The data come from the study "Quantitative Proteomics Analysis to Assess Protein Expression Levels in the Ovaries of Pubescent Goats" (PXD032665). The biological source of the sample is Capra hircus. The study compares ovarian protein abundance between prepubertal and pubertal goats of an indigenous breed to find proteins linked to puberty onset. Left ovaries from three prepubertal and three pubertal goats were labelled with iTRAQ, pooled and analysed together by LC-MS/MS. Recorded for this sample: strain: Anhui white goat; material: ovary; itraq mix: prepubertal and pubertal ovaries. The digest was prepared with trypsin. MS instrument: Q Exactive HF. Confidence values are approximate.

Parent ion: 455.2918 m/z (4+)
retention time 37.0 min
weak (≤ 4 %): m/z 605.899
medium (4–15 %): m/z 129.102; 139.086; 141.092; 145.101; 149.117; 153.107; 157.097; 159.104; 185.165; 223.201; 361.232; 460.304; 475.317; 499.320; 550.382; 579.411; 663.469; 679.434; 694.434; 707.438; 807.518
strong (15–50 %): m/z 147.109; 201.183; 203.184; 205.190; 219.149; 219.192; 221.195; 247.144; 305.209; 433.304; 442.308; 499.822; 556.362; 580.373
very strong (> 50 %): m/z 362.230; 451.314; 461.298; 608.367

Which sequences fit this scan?
(itraq8)-GVFVLN(deam)K(itraq8)K(itraq8) (very strong, 99%)

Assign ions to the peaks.
mz,ion
219.15,int. VF-CO
247.14,int. VF
305.21,tag ion
362.23,b1
433.30,a2
442.31,y2(2+)
451.31,y1
461.30,b2
499.82,y3(2+)
556.36,y4(2+)
580.37,a3
605.90,y5(2+)
608.37,b3
679.43,y6(2+)
707.44,b4

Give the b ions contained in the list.
b1, b2, b3 and b4.

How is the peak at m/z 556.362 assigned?
You are looking at y4(2+) at m/z 556.362, which corresponds to the last 4 residues (LNKK), charge 2+.

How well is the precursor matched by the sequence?
Calc. m/z 455.2958, error -8.9 ppm.

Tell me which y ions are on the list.
y1, y2, y3, y4, y5 and y6.